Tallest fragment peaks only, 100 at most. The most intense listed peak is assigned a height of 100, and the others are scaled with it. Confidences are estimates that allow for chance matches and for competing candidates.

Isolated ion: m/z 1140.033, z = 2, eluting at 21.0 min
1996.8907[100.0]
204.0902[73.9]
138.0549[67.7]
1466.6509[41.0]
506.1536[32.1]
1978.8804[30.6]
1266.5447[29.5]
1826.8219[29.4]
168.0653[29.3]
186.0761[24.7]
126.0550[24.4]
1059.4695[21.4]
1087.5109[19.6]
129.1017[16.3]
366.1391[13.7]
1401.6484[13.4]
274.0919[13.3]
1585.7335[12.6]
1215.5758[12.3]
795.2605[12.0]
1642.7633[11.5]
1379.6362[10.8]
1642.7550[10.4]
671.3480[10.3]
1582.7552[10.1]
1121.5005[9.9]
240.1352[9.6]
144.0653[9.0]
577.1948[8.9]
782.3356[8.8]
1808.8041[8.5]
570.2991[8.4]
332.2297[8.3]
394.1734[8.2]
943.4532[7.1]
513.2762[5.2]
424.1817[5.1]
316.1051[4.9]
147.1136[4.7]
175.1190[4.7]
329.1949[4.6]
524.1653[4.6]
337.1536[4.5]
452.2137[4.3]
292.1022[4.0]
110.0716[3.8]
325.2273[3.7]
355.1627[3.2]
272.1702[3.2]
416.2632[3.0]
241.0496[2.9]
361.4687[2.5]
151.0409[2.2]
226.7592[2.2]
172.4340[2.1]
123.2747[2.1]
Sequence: QGLPGPSGPSGEQGSSGQTGPSGPR, probability 99%
Chemical formula: C92H147N31O37
Protein: Fibrillar collagen NC1 domain-containing protein (EOD39_7360, A0A662YXI2)
Location: 778-802
Measured neutral mass: 2278.051 Da
Peptide ends: one end was not made by the enzyme
Stretches of unproven order: Q1-G5, P6-S7, P9-S10, G11-E12, G14-S15, S16-Q18, P21-S22
Marked peaks: y20 1826.8219 | y12 1087.5109 | y15 1401.6484 | y17 1585.7335 | y13 1215.5758 | y18 1642.7550 | y7 671.3480 | y20-H2O 1808.8041 | y6 570.2991 | y10 943.4532 | y5 513.2762 | y1 175.1190 | y3 329.1949 | y2 272.1702

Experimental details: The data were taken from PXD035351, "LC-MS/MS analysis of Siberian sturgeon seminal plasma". The biological source of the sample is Acipenser baerii. Proteomic characterisation of seminal plasma from mature male Siberian sturgeon after hormone-induced spermiation, combining gel-free LC-MS/MS with 2DE and blue native/SDS-PAGE. There are no experimental groups; six males were sampled and each sample was acquired over several MS1 scan ranges. Protein digestion was performed with trypsin. Mass spectrometer used: Orbitrap Exploris 480.